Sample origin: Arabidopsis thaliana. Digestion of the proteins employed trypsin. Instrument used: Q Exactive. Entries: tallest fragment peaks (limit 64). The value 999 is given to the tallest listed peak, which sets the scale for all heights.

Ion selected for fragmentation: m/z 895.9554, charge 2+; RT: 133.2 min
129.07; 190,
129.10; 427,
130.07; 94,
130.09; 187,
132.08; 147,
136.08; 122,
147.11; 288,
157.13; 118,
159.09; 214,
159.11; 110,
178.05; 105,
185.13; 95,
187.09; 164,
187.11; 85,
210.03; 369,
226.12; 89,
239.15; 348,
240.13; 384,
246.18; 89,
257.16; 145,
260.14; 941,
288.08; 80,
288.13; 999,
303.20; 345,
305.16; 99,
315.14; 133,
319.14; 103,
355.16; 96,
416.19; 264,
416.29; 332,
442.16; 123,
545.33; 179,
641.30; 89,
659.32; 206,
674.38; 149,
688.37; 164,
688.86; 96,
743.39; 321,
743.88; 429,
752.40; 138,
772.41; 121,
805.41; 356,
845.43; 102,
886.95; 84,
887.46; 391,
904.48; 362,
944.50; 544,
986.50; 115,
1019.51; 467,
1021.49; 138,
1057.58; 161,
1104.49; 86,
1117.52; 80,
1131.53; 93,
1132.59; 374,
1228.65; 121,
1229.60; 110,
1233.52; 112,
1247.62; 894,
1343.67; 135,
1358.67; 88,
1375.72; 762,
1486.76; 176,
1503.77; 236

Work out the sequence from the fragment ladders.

The precursor sits at m/z 895.9554 with charge 2+, so the neutral mass is 1789.896 Da.

y series | from C-terminus | start H2O + H+ (19.018):
y1 147.11: +128.09 = K
y2 246.18: +99.07 = V
y3 303.20: +57.02 = G
y4 416.29: +113.09 = L/I
y5 545.33: +129.04 = E
y6 674.38: +129.05 = E
y7 805.41: +131.03 = M
y8 904.48: +99.07 = V
y9 1019.51: +115.03 = D
y10 1132.59: +113.08 = L/I
y11 1247.62: +115.03 = D
y12 1375.72: +128.10 = K
y13 1503.77: +128.05 = Q
Delta mass, final y ion to intact peptide (MH+): 287.13 = a gap that fits M + R, or T + W (order open)

b ladder from the N-terminus, baseline proton = 1.007:
b2 288.13: +287.12 = a gap that fits M + R, or T + W (order open)
b3 416.19: +128.06 = Q
b5 659.32: +243.13 = a gap that fits D + K, or R + S (order open)
b6 772.41: +113.09 = L/I
b8 986.50: +214.09 = a gap that fits D + V (order open)
b9 1117.52: +131.02 = M

Reading, N- to C-terminus: <287.12>QKDLDVMEELGVK (unresolved stretches are given as masses). L = Leu or Ile.

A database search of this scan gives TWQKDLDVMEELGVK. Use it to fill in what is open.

Gap 287.12 -> TW (287.127)
Its calculated mass is 1789.892 Da, and the precursor gives 1789.896.

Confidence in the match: 99%
What each peak is:
y(1)-H2O: 129.10
y(1)-NH3: 130.09
y(1): 147.11
imm W: 159.09
y(2): 246.18
int. QK: 257.16
a(2): 260.14
b(2): 288.13
y(3): 303.20
int. WQ: 315.14
b(3): 416.19
y(4): 416.29
y(5): 545.33
b(5)-H2O: 641.30
b(5): 659.32
y(6): 674.38
y(12) 2+: 688.37
y(13)-H2O 2+: 743.39
y(13)-NH3 2+: 743.88
y(13) 2+: 752.40
b(6): 772.41
y(7): 805.41
y(14) 2+: 845.43
precursor-H2O 2+: 886.95
y(8): 904.48
b(8): 986.50
y(9): 1019.51
b(9): 1117.52
y(10): 1132.59
y(11)-H2O: 1229.60
y(11): 1247.62
y(12): 1375.72
y(13)-NH3: 1486.76
y(13): 1503.77